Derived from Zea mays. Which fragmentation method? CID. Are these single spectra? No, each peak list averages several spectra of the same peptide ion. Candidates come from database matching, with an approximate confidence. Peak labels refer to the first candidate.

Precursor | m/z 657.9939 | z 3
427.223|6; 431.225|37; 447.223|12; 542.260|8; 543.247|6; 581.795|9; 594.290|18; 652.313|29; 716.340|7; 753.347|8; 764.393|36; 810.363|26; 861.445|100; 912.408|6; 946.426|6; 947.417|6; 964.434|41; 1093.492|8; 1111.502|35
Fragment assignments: 427.223 [b5] | 431.225 [y8 2+] | 447.223 [y4] | 581.795 [y11 2+] | 594.290 [y5] | 652.313 [parent-NH3 3+] | 716.340 [y14 2+] | 753.347 [b9] | 764.393 [y7] | 810.363 [b10] | 861.445 [y8] | 946.426 [b12-H2O] | 947.417 [b12-NH3] | 964.434 [b12] | 1093.492 [b13-H2O] | 1111.502 [b13]
Peptide candidates:
* AQGGLGGPN(deam)GPGFPLGFGQSR	90%
Mods: deamidation on N9 | Monoisotopic mass: 1970.9599 Da | Matched intensity: 95% | Backbone bonds with an ion: 9 of 20